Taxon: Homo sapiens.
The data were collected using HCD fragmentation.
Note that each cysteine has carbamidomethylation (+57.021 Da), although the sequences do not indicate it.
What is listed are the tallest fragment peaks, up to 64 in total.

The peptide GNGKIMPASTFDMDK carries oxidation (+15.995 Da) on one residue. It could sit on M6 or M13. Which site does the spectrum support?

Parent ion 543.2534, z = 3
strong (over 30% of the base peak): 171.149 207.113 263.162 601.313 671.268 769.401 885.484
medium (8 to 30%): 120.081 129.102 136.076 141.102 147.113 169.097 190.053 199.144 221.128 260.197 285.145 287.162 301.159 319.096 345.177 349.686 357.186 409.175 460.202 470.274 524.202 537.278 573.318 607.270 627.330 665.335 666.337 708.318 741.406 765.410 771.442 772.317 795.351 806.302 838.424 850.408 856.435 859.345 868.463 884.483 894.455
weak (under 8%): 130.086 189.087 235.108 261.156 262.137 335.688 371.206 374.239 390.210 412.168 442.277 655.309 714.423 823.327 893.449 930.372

The evidence from b6+ at 601.313, y5+ at 671.268 and b8+ at 769.401 fits M13 and not M6. So it is M13: GNGKIMPASTFDM[Oxidation]DK.

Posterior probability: 0.99
Labelled peaks: 120.081 = immonium F, 129.102 = y1-H2O+, 130.086 = y1-NH3+, 147.113 = y1+, 262.137 = y2+, 301.159 = b6++, 345.177 = y3-CH4SO+, 349.686 = b7++, 357.186 = b4+, 409.175 = y3+, 442.277 = a5+, 460.202 = y4-CH4SO+, 470.274 = b5+, 524.202 = y4+, 573.318 = a6+, 601.313 = b6+, 607.270 = y5-CH4SO+, 671.268 = y5+, 708.318 = y6-CH4SO+, 741.406 = a8+, 769.401 = b8+, 772.317 = y6+, 795.351 = y7-CH4SO+, 838.424 = b9-H2O+, 856.435 = b9+, 859.345 = y7+